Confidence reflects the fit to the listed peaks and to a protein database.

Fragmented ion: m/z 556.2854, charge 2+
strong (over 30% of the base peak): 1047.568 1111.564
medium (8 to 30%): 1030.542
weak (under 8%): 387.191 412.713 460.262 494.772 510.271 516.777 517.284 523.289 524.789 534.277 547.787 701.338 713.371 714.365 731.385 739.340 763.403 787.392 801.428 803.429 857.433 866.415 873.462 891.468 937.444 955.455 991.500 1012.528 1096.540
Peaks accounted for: 387.191 -> y4-NH3 | 731.385 -> b6-CH4SO | 866.415 -> b7 | 873.462 -> b8-CH4SO | 891.468 -> y8-CH4SO | 937.444 -> b8 | 955.455 -> y8 | 1111.564 -> parent
Sequence: RQM(ox)IYSAAR, fairly confident, 90%
Mods: oxidation on M3; Calculated mass: 1110.5604 Da; Precursor error: -3.7 ppm; Explained intensity: 44%; Protein's organism: Homo sapiens; Observed mass: 1110.556 Da; Order not shown by the fragments: Q2-A7

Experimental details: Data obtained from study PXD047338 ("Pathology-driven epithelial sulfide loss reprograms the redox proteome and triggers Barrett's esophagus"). Sample from Homo sapiens. The protease here was trypsin. Instrument = timsTOF Pro 2.